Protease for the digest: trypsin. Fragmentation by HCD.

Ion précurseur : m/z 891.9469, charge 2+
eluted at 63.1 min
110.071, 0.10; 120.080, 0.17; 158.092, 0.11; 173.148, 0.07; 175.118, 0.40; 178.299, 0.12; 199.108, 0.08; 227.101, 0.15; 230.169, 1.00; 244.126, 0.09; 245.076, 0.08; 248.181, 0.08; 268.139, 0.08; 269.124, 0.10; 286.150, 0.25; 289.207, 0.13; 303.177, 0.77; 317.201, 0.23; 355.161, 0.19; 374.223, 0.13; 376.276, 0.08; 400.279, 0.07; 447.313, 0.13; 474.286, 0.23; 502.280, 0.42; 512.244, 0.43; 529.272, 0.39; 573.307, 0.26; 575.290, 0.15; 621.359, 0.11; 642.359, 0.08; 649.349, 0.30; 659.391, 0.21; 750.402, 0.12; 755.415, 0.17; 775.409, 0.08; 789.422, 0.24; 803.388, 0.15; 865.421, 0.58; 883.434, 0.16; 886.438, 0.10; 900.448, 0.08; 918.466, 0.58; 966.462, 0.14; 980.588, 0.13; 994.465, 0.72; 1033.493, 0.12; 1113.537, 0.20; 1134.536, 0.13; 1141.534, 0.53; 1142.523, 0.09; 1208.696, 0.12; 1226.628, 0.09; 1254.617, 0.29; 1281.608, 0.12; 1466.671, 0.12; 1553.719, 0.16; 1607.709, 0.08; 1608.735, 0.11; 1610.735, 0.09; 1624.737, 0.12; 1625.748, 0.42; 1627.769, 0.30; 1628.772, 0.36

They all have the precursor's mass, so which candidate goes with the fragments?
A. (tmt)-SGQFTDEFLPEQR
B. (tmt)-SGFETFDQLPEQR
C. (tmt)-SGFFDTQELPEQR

Selected: A, (tmt)-SGQFTDEFLPEQR. Matches (b and y ions) = 18 for A, 9 for B and 9 for C.

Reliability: firm
Peak identities: cleaved tag (230.169); y2 (303.177); b7 (994.465); y7 (918.466); b6 (865.421); b8 (1141.534); y4-NH3 (512.244); b3 (502.280); y1 (175.118); y4 (529.272); b4 (649.349); b9 (1254.617); y2-NH3 (286.150); y6 (789.422); a3 (474.286); b1 (317.201); a8 (1113.537); int. PEQ (355.161); Imm-F (120.080); prec-NH3++ (883.434); int. PE (227.101); a1 (289.207); y9 (1134.536); b2 (374.223); y8 (1033.493); y10 (1281.608); b5 (750.402); y1-NH3 (158.092); a9 (1226.628); int. PE-CO (199.108); y7-H2O (900.448); int. DE (245.076); y5 (642.359)